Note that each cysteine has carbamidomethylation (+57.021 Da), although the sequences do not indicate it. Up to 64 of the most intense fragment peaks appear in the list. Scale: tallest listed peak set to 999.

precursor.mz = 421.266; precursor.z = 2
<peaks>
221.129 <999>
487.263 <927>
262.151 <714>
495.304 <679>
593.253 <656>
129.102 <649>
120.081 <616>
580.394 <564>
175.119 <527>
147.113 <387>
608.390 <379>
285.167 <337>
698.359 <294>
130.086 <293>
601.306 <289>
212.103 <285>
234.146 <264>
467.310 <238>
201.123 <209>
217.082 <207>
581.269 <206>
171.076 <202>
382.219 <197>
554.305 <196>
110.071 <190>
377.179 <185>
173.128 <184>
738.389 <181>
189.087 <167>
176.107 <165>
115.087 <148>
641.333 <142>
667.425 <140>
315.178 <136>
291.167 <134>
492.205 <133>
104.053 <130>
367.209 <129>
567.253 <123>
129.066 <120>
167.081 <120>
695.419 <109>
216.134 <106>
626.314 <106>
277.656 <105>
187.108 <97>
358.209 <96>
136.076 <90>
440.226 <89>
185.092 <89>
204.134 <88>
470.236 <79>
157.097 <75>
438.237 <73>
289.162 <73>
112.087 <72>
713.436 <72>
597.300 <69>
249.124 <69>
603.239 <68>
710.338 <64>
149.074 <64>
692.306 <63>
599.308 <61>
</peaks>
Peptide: RQPLISK, 99%
Modified residues: none | Elemental formula: C37H68N12O10 | Theoretical neutral mass: 840.5181 Da | Matched intensity: 30% | Cleavages seen: 5 of 6 | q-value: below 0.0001 | Protein: Calcium-transporting ATPase (g.13190, A0A1B6GQS8) | Position in protein: 879-885 | Order taken from the database: R1-Q2
Peak labels:
<peaks>
221.129 <999> unknown
487.263 <927> unknown
262.151 <714> unknown
495.304 <679> b_4
593.253 <656> unknown
129.102 <649> y_1-H2O
120.081 <616> unknown
580.394 <564> a_5
175.119 <527> unknown
147.113 <387> y_1
608.390 <379> b_5
285.167 <337> b_2
698.359 <294> unknown
130.086 <293> y_1-NH3
601.306 <289> unknown
212.103 <285> unknown
234.146 <264> y_2
467.310 <238> a_4
201.123 <209> unknown
217.082 <207> unknown
581.269 <206> unknown
171.076 <202> unknown
382.219 <197> b_3
554.305 <196> unknown
110.071 <190> unknown
377.179 <185> unknown
173.128 <184> unknown
738.389 <181> unknown
189.087 <167> unknown
176.107 <165> unknown
115.087 <148> unknown
641.333 <142> unknown
667.425 <140> a_6
315.178 <136> unknown
291.167 <134> unknown
492.205 <133> unknown
104.053 <130> unknown
367.209 <129> unknown
567.253 <123> unknown
129.066 <120> unknown
167.081 <120> unknown
695.419 <109> b_6
216.134 <106> y_2-H2O
626.314 <106> unknown
277.656 <105> unknown
187.108 <97> unknown
358.209 <96> unknown
136.076 <90> unknown
440.226 <89> unknown
185.092 <89> unknown
204.134 <88> unknown
470.236 <79> unknown
157.097 <75> unknown
438.237 <73> unknown
289.162 <73> unknown
112.087 <72> Imm-R-NH3
713.436 <72> unknown
597.300 <69> unknown
249.124 <69> unknown
603.239 <68> unknown
710.338 <64> unknown
149.074 <64> unknown
692.306 <63> unknown
599.308 <61> unknown
</peaks>

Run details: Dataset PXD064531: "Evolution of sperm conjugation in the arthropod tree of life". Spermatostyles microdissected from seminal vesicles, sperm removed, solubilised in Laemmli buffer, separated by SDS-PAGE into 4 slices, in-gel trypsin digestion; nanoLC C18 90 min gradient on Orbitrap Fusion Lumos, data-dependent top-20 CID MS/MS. Experimental condition: organism: Cuerna striata; material: spermatostyles (pooled from several males); extract: SDS-PAGE gel slice, in-gel tryptic digest; fraction: gel slice 2. Proteins were proteolysed with trypsin. The instrument was Orbitrap Fusion Lumos.